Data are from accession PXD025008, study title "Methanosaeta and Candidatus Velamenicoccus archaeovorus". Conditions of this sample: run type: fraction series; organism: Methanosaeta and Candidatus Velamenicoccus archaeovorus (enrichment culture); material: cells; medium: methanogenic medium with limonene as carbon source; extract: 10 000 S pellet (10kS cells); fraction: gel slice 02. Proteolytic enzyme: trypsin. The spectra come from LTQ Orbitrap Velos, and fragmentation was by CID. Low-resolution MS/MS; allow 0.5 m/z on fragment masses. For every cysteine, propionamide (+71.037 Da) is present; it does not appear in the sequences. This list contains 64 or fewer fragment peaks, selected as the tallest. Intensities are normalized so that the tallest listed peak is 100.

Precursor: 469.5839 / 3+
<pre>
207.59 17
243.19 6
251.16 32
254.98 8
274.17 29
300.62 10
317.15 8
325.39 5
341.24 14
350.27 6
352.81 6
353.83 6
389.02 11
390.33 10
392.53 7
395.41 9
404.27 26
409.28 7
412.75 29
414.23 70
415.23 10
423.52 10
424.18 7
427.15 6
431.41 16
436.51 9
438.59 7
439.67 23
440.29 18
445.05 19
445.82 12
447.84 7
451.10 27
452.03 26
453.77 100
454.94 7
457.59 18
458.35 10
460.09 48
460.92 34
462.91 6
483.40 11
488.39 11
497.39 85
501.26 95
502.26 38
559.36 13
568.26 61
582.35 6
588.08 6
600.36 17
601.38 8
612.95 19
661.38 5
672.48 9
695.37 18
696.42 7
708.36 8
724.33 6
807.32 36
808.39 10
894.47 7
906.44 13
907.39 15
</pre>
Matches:
1. NVHEIDVVSPAAR 0.90
PTMs: none | Elemental formula: C60H99N19O20 | Order not fixed by the main ion series: N1-D6, A11-R13
Identified fragments: y4++ at 207.59; y5++ at 251.16; y6++ at 300.62; y3+ at 317.15; y7++ at 350.27; b7-H2O++ at 395.41; b7++ at 404.27; y4+ at 414.23; y4+ iso1 at 415.23; b8++ at 453.77; b9-H2O++ at 488.39; b9++ at 497.39; y5+ at 501.26; y5+ iso1 at 502.26; y6-H2O+ at 582.35; y6+ at 600.36; y6+ iso1 at 601.38; b6+ at 708.36; b7+ at 807.32; b7+ iso1 at 808.39; b8+ at 906.44